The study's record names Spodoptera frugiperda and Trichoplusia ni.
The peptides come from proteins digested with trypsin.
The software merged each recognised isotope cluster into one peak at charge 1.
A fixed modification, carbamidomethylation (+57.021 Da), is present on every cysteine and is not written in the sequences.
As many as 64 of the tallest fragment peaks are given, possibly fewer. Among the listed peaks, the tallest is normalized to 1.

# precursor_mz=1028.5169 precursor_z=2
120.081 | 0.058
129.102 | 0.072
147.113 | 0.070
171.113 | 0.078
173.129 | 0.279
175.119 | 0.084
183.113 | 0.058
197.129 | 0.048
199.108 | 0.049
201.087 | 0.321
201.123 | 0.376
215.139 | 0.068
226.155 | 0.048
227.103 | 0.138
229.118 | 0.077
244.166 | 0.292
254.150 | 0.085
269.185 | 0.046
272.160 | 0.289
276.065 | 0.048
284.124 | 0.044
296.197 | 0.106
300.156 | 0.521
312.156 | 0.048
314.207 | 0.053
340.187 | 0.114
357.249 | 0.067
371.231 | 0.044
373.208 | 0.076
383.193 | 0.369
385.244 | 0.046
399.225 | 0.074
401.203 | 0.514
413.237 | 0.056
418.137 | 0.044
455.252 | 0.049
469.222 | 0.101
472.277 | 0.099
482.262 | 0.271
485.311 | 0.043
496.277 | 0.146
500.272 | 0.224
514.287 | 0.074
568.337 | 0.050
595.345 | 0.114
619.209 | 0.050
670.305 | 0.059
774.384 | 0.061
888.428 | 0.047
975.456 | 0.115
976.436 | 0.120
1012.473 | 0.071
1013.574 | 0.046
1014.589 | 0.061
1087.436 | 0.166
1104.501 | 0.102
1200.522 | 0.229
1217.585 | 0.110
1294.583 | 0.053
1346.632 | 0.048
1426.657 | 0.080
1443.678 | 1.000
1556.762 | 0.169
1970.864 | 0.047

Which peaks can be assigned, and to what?
y1 +K	147.113
y2 +P	244.166
y3 +L	357.249
y4 +Q	485.311
y6 +CE	774.384
y7 +N	888.428
y8 +S	975.456
y9 +E	1104.501
y10 +L	1217.585
y11 +E	1346.632
y12 +P	1443.678
y13 +L	1556.762
b2 +TV	201.123
b3 +A	272.160
b4 +E	401.203
b5 +V	500.272
y1-H2O	129.102
y2-H2O	226.155
y12-NH3	1426.657
b2-H2O	183.113
b3-H2O	254.150
b4-H2O	383.193
b5-H2O	482.262
b6-H2O	595.345
a2	173.129
a4	373.208
a5	472.277
int VA	171.113
int PE-CO	199.108
int AE	201.087
int PE	227.103
int EV	229.118
int VAE	300.156
int LPE	340.187
int VAEV	399.225
int AEVL	413.237
int CEQ	418.137
int PELESN	670.305

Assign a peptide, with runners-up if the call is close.
TVAEVLPELESNCEQLPK (99%)

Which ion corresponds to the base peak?
At m/z 1443.678 the ion is y12, which denotes the last 12 residues (PELESNCEQLPK), charge 1+.

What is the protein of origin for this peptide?
Prefoldin subunit 2 (LOC126912952, A0A2H1VM24, Spodoptera frugiperda), residues 74 to 91.

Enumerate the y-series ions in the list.
y1, y2, y3, y4, y6, y7, y8, y9, y10, y11, y12 and y13.